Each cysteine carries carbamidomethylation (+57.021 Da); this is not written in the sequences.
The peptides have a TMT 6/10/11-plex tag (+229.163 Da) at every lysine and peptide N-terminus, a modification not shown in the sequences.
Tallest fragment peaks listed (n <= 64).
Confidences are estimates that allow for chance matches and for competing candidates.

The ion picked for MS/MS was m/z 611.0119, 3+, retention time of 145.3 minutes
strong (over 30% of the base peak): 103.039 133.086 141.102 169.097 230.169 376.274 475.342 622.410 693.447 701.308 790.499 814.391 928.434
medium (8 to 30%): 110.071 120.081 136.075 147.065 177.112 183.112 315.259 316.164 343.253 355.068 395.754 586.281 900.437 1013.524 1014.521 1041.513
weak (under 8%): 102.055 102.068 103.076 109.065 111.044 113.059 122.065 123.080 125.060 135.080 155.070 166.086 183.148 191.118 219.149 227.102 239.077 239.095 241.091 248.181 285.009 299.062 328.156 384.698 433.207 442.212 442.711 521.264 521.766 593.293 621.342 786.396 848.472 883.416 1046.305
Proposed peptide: IY(ph)DLNIPAFVK 99%
Calculated monoisotopic mass: 1830.0098 Da
Mass error: +2.2 ppm
Intensity explained: 75%
Backbone bonds with an ion: 10 of 10
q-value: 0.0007
Protein match: Cytoplasmic protein NCK2 (Nck2, O55033)
Protein positions: 109-119
Observed mass: 1830.014 Da
Residues the ladder does not order: none
Peaks accounted for:
* 120.081 = imm. F
* 136.075 = imm. Y
* 141.102 = internal PA-CO
* 169.097 = internal PA
* 230.169 = cleaved tag
* 315.259 = a1
* 316.164 = internal PAF
* 343.253 = b1
* 376.274 = y1
* 395.754 = y5^2
* 475.342 = y2
* 586.281 = b2
* 622.410 = y3
* 693.447 = y4
* 701.308 = b3
* 786.396 = a4
* 790.499 = y5
* 814.391 = b4
* 900.437 = a5
* 928.434 = b5
* 1013.524 = a6
* 1014.521 = a6 M+1
* 1041.513 = b6

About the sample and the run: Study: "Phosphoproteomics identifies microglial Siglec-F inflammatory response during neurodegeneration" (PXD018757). Sample: Mus musculus. Sample conditions: method: TMT labelled, phosphopeptide enrichment, LC-MS/MS; extract: phosphotyrosine enrichment. Enzyme: trypsin. Fragmentation was done with HCD.